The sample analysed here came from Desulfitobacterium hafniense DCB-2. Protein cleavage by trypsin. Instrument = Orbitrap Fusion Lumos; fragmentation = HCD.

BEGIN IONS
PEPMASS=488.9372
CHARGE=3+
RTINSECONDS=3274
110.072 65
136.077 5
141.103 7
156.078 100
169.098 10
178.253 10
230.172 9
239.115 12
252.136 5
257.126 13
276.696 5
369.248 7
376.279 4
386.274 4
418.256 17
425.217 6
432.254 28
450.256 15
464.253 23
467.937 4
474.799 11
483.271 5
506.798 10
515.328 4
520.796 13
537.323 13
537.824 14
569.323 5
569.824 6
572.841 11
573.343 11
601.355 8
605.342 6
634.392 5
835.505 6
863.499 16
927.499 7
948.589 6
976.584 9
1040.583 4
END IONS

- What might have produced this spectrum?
  1. (tmt)-RPPAM(ox)EIPATH (confidence 90%)

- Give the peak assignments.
  110.072 immonium H
141.103 int. PA-CO
156.078 y1
169.098 int. PA
230.172 whole tag
239.115 y2-H2O
257.126 y2
386.274 b1
425.217 y4
464.253 b6++
520.796 b7++
569.323 b8++
569.824 b8++ isotope
634.392 b4-NH3
863.499 b6-CH4SO
927.499 b6
976.584 b7-CH4SO
1040.583 b7

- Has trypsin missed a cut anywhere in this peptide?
  None.

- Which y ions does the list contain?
  y1, y2 and y4.

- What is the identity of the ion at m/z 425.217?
  Peak at m/z 425.217, assigned y4: the last 4 residues (PATH), charge 1+.

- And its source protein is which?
  Sigma54 specific transcriptional regulator, Fis family (Dhaf_1900, B8FQQ1), residues 656 to 666.